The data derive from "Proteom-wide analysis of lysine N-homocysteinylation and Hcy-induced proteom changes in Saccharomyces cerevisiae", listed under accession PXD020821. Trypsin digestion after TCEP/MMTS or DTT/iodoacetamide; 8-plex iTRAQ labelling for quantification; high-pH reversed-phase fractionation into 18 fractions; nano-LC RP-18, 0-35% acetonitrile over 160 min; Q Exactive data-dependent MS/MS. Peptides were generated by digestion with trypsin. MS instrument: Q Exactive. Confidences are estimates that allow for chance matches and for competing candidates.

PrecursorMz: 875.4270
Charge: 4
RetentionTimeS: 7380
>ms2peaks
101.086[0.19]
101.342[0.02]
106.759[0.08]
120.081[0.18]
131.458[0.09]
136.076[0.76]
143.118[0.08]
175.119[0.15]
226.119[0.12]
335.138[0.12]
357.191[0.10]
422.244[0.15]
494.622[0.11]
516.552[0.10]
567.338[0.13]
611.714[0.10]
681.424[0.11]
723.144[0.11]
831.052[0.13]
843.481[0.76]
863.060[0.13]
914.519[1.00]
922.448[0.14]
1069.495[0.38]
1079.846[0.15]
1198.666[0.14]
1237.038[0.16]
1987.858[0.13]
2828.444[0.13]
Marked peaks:
imm(F)	120.081
imm(Y)	136.076
y1	175.119
int PQ	226.119
y6(2+)	422.244
y4	567.338
y6	843.481
y7	914.519
y10	1198.666
Candidate: FPQFSQPAEGYHGTIYNEAYGNLAYIVH(+57.02)VR
Conf.: tentative, 40%